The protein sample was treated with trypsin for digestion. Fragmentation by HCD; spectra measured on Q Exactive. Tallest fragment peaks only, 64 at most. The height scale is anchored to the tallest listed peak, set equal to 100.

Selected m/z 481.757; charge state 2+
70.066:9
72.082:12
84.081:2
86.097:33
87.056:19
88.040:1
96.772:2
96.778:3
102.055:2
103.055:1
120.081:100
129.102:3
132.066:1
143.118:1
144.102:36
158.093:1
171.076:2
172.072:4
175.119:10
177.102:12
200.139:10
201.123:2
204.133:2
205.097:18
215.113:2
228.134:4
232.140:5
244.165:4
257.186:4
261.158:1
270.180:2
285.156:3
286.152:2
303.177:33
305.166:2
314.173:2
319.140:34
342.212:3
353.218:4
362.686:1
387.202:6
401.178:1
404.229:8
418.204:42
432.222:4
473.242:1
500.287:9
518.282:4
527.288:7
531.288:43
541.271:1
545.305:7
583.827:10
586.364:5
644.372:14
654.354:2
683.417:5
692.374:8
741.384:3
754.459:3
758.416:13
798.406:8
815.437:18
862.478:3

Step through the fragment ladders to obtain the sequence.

Since the precursor at m/z 481.757 has charge 2+, its neutral mass is 961.499 Da.

y ladder from the C-terminus, baseline water + proton = 19.018:
y1 175.119: +156.101 = R
y2 232.140: +57.021 = G
y3 303.177: +71.037 = A
y4 418.204: +115.027 = D
y5 531.288: +113.084 = L/I
y6 644.372: +113.084 = L/I
y7 758.416: +114.044 = N
y8 815.437: +57.021 = G
From the last y ion up to MH+: 147.07 = F

b fragments, read from the N-terminus, starting with one proton (1.007):
b2 205.097: +204.090 = a gap that fits F + G (order open)
b3 319.140: +114.043 = N
b4 432.222: +113.082 = L/I
b5 545.305: +113.083 = L/I

Matched to FGNLLDAGR, 961.498 Da calc. These steps cannot tell L from I.

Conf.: very strong
Explained peaks: imm. L/I = 86.097; imm. N = 87.056; imm. D = 88.040; imm. F = 120.081; y1-NH3 = 158.093; internal-GN = 172.072; y1 = 175.119; a2 = 177.102; internal-NL-CO = 200.139; b2 = 205.097; y2-NH3 = 215.113; internal-NL = 228.134; y2 = 232.140; internal-GNL = 285.156; y3-NH3 = 286.152; y3 = 303.177; y6-NH3^2 = 314.173; b3 = 319.140; y4-NH3 = 401.178; a4 = 404.229; y4 = 418.204; b4 = 432.222; parent-NH3^2 = 473.242; y5 = 531.288; b5 = 545.305; y6 = 644.372; y7-NH3 = 741.384; y7 = 758.416; y8-NH3 = 798.406; y8 = 815.437